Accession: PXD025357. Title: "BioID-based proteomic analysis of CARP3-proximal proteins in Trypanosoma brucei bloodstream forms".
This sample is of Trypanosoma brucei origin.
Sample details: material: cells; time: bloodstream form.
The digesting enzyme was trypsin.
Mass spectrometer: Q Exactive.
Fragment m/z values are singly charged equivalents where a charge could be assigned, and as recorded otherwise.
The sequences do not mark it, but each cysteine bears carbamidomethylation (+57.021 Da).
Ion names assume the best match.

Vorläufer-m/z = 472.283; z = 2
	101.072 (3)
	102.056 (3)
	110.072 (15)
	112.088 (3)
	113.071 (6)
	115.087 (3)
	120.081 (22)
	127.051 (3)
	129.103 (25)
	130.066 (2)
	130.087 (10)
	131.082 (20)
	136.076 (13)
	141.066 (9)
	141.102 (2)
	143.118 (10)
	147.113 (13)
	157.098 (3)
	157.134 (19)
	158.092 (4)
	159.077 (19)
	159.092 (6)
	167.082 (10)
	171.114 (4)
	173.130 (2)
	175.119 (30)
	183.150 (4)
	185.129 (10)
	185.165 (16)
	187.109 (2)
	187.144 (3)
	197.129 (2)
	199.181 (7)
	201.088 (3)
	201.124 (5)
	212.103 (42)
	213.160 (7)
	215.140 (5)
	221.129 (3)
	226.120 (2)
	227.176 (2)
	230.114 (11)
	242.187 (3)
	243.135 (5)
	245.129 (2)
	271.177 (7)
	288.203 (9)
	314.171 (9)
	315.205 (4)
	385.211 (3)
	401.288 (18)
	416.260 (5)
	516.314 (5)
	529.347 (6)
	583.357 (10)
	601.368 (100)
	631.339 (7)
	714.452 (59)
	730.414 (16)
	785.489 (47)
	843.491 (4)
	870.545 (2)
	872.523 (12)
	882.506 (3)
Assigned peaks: 175.119 y1 | 288.203 y2 | 401.288 y3 | 601.368 y5 | 714.452 y6 | 785.489 y7 | 872.523 y8 | 159.077 b2 | 230.114 b3 | 158.092 y1-NH3 | 271.177 y2-NH3 | 583.357 y5-H2O | 141.066 b2-H2O | 212.103 b3-H2O | 131.082 a2 | 157.134 internal AL-CO | 185.129 internal AL | 199.181 internal LI-CO | 201.088 internal EA | 215.140 internal LE-CO | 227.176 internal LI | 243.135 internal LE | 314.171 internal ALE | 385.211 internal ALEA | 102.056 Imm-E | 112.088 Imm-R-NH3
Putative peptide: ASALEALIR
Reliability: very strong, 99%
PTMs: none
Molecular formula: C41H74N12O13
Theoretical neutral mass: 942.5498 Da
Explained intensity: 65%
Bonds covered: 7 of 8
From protein: Coatomer subunit beta (Q9NFU6)
Position in protein: 38-46
Protein's organism: Trypanosoma brucei
Neutral mass: 942.551 Da
Stretches of unproven order: E5-A6